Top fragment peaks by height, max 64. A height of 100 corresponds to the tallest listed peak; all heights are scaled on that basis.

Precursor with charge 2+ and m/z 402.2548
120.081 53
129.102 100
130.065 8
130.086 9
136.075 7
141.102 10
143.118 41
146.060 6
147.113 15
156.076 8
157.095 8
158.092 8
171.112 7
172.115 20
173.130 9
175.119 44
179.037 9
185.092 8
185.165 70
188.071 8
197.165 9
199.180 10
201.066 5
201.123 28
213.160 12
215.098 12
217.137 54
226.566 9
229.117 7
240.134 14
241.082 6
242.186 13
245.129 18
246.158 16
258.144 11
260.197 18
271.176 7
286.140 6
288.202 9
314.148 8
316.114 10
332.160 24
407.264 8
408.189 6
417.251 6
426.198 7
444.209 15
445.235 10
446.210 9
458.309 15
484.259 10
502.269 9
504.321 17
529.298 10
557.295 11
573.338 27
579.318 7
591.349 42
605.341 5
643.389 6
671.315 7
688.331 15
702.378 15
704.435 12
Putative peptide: VISPFLK (near certain, 99%)
Modified residues: none | Share of listed intensity explained: 42% | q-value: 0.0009 | Protein: Uncharacterized protein (Ferpe_0380, H9UAH7)
Labelled peaks:
immonium F	120.081
y1-H2O	129.102
y1-NH3	130.086
y1	147.113
a2	185.165
b2	213.160
y2-H2O	242.186
y2	260.197
int. SPF-H2O	314.148
int. SPF	332.160
y3	407.264
y4	504.321
y5-H2O	573.338
y5	591.349
y6	704.435

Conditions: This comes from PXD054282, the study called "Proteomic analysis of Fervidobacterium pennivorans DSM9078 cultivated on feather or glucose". The biological source of the sample is Fervidobacterium pennivorans DSM 9078. Sample details: strain: DSM 9078; genome: CP003260. The peptides come from proteins digested with trypsin. Data acquired on Orbitrap Exploris 480.